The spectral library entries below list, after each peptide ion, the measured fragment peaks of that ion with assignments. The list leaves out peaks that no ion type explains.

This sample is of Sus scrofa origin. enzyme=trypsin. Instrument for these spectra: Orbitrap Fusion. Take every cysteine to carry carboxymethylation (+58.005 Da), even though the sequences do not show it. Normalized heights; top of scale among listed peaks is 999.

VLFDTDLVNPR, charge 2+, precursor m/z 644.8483
1189.631 ... 64 y10+, 1076.549 ... 999 y9+, 1058.537 ... 71 y9-H2O+, 929.479 ... 586 y8+, 911.467 ... 64 y8-H2O+, 814.451 ... 472 y7+
713.403 ... 253 y6+, 691.340 ... 31 b6+, 598.375 ... 377 y5+, 529.776 ... 39 y9-H2O++, 485.290 ... 202 y4+, 479.183 ... 56 internal-FDTD
475.258 ... 25 b4+, 456.238 ... 34 y8-H2O++, 445.201 ... 29 internal-DTDL, 386.220 ... 166 y3+, 376.191 ... 37 internal-LFD, 369.192 ... 41 y3-NH3+
364.155 ... 27 internal-FDT, 346.145 ... 23 internal-FDT-H2O, 272.175 ... 167 y2+, 263.106 ... 88 internal-FD, 261.163 ... 41 internal-LF, 255.148 ... 59 y2-NH3+
235.111 ... 61 internal-FD-CO, 233.168 ... 70 internal-LF-CO, 217.084 ... 28 internal-DT, 213.162 ... 395 b2+, 185.167 ... 677 a2+, 175.121 ... 96 y1+
120.082 ... 252 imm(F)
Certainty: confident

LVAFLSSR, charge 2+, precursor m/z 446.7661
779.449 ... 105 y7+, 680.380 ... 999 y6+, 662.369 ... 50 y6-H2O+, 609.342 ... 266 y5+, 592.315 ... 21 y5-NH3+, 462.273 ... 186 y4+
444.264 ... 15 y4-H2O+, 419.235 ... 16 internal-AFLS, 349.187 ... 120 y3+, 332.202 ... 33 internal-AFL, 332.160 ... 76 y3-NH3+, 331.176 ... 11 y3-H2O+
318.186 ... 15 internal-VAF, 284.200 ... 51 b3+, 262.154 ... 20 y2+, 261.163 ... 16 internal-FL, 245.128 ... 39 y2-NH3+, 233.168 ... 19 internal-FL-CO
219.115 ... 88 internal-AF, 213.162 ... 247 b2+, 201.126 ... 16 internal-LS, 191.120 ... 64 internal-AF-CO, 185.167 ... 657 a2+, 175.121 ... 122 y1+
175.073 ... 11 internal-SS, 173.130 ... 13 internal-LS-CO, 171.115 ... 12 internal-VA, 158.094 ... 33 y1-NH3+, 143.119 ... 24 internal-VA-CO, 120.082 ... 103 imm(F)
112.089 ... 12 imm(R-NH3)
Certainty: confident

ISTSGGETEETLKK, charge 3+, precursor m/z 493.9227
1178.601 ... 747 y11+, 1091.570 ... 947 y10+, 1073.559 ... 135 y10-H2O+, 1034.548 ... 477 y9+, 977.525 ... 240 y8+, 848.483 ... 999 y7+
747.436 ... 502 y6+, 684.350 ... 196 y13++ 13C, 683.850 ... 188 y13++, 640.332 ... 219 y12++, 618.390 ... 484 y5+, 600.379 ... 149 y5-H2O+
589.808 ... 708 y11++, 580.802 ... 318 y11-H2O++, 546.291 ... 463 y10++, 537.287 ... 154 y10-H2O++, 517.778 ... 158 y9++, 508.775 ... 101 y9-H2O++
489.347 ... 402 y4+, 424.746 ... 147 y7++, 388.298 ... 231 y3+, 360.147 ... 122 internal-ETE, 342.136 ... 104 internal-ETE-H2O, 331.130 ... 128 internal-SGGE
303.134 ... 137 internal-TSGG, 284.165 ... 98 b3-H2O+, 275.212 ... 425 y2+, 257.201 ... 120 y2-H2O+, 244.096 ... 110 internal-GGE, 242.190 ... 153 internal-LK
231.101 ... 137 internal-ET, 215.142 ... 152 internal-TL, 213.090 ... 129 internal-ET-H2O, 202.085 ... 145 internal-SGG, 201.126 ... 374 b2+, 189.090 ... 525 internal-ST
187.074 ... 229 internal-GE, 173.131 ... 704 a2+, 171.079 ... 446 internal-ST-H2O, 161.094 ... 685 internal-ST-CO, 147.115 ... 430 y1+, 145.063 ... 134 internal-SG
130.088 ... 200 y1-NH3+, 129.104 ... 855 y1-H2O+
Certainty: confident

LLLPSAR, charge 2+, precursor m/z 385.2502
656.408 ... 82 y6+, 543.324 ... 503 y5+, 526.298 ... 30 y5-NH3+, 525.314 ... 19 y5-H2O+, 430.240 ... 999 y4+, 413.214 ... 86 y4-NH3+
412.229 ... 33 y4-H2O+, 333.188 ... 64 y3+, 316.162 ... 23 y3-NH3+, 272.167 ... 35 y5++, 256.127 ... 13 internal-PSA, 246.156 ... 17 y2+
238.119 ... 16 internal-PSA-H2O, 229.129 ... 16 y2-NH3+, 227.175 ... 433 b2+, 215.624 ... 178 y4++, 199.180 ... 743 a2+, 175.119 ... 107 y1+
158.092 ... 15 y1-NH3+, 86.096 ... 607 imm(L/I)
Certainty: confident